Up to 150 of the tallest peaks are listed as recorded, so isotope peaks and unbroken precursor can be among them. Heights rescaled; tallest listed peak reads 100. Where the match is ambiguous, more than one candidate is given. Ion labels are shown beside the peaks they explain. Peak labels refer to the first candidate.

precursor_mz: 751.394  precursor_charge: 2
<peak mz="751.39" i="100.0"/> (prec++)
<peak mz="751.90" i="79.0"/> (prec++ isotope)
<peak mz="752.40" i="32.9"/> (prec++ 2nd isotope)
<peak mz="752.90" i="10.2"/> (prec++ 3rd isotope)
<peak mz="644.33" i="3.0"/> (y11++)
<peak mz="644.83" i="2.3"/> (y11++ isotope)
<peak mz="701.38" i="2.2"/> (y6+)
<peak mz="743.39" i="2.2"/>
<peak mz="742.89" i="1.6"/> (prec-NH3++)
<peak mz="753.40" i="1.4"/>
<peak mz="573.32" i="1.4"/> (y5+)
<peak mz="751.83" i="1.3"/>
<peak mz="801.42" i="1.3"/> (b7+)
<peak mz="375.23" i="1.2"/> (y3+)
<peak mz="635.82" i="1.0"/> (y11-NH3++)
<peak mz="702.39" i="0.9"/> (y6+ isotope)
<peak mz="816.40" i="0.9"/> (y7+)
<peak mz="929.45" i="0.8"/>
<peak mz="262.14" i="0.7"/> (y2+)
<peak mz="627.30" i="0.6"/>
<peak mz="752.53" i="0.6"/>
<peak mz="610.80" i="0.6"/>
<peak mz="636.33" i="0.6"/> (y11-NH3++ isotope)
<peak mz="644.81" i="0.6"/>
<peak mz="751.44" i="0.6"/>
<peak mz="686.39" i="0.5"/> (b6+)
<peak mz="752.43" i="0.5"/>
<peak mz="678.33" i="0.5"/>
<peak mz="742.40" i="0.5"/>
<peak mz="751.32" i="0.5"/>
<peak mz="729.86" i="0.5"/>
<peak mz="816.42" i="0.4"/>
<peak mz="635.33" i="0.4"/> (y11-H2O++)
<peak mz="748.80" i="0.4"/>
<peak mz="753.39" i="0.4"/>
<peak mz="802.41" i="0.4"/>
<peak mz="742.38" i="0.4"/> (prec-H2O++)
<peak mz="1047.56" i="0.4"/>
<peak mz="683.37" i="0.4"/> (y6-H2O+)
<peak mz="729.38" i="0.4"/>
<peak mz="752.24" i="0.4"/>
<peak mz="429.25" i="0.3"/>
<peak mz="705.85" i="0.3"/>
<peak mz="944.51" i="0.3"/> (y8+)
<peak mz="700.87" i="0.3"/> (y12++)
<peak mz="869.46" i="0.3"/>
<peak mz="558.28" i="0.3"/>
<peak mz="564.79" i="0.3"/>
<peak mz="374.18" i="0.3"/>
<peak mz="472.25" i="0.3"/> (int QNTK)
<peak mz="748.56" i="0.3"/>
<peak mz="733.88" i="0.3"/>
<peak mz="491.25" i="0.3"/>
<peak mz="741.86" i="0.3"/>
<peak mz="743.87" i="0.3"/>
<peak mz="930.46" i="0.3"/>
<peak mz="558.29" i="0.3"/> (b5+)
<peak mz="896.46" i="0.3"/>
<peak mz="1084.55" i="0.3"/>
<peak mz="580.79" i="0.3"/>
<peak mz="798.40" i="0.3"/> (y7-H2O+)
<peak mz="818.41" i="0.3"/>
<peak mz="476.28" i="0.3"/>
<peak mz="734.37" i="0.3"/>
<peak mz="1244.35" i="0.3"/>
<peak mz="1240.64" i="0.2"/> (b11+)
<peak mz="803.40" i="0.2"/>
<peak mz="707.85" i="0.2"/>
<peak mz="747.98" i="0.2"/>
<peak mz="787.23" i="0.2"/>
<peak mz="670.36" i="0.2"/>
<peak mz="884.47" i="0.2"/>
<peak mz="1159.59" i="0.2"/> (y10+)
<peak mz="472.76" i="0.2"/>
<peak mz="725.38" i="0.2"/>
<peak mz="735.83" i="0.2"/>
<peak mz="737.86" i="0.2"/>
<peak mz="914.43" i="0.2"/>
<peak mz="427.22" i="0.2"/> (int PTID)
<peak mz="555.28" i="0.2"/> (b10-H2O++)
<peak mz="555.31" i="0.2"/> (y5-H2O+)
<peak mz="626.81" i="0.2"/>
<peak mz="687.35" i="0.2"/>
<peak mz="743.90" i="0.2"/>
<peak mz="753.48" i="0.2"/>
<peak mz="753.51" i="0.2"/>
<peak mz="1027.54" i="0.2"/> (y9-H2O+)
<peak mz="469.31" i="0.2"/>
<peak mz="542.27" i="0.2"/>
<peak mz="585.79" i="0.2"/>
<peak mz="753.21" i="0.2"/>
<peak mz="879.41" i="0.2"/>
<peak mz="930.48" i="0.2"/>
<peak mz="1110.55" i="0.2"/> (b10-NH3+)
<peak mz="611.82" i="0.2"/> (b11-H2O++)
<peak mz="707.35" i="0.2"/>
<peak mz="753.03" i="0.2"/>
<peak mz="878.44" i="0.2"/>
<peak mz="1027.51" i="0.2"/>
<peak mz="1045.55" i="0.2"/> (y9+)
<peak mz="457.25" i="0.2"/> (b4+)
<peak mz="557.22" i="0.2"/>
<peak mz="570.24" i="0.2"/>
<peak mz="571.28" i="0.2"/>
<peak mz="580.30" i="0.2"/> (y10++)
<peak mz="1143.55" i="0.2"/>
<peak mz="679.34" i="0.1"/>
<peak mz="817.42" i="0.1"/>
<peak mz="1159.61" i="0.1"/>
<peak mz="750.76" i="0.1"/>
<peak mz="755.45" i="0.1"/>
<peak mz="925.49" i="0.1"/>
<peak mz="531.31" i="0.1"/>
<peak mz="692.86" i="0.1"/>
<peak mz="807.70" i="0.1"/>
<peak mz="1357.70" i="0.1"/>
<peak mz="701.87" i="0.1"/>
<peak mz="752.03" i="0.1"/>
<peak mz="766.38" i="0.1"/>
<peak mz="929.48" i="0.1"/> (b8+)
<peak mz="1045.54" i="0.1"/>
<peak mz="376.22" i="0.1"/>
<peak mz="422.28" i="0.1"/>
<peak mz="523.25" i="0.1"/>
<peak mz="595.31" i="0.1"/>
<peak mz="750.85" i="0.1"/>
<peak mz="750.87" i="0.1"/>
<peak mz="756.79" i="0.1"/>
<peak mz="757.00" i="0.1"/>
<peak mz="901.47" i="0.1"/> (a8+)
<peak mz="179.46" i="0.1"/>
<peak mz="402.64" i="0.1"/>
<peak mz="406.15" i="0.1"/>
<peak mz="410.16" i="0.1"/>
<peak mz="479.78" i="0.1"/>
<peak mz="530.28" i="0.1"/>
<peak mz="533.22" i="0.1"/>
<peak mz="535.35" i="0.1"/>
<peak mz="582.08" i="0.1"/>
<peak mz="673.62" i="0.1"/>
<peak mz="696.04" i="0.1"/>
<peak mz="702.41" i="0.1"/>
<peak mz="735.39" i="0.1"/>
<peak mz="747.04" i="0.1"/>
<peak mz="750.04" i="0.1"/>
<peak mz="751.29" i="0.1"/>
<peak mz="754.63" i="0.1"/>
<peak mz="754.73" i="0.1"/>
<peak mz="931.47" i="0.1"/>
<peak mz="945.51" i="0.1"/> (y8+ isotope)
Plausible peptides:
1. TLQNTKDQPTIDK: 0.99
Elemental formula: C63H108N18O24
Theoretical neutral mass: 1500.7784 Da
Matched intensity: 90%
Bonds covered: 10 of 12
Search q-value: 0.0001
Organism: Bos taurus

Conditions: The sample comes from Bos taurus. The digestion used trypsin. Instrument used: timsTOF Pro.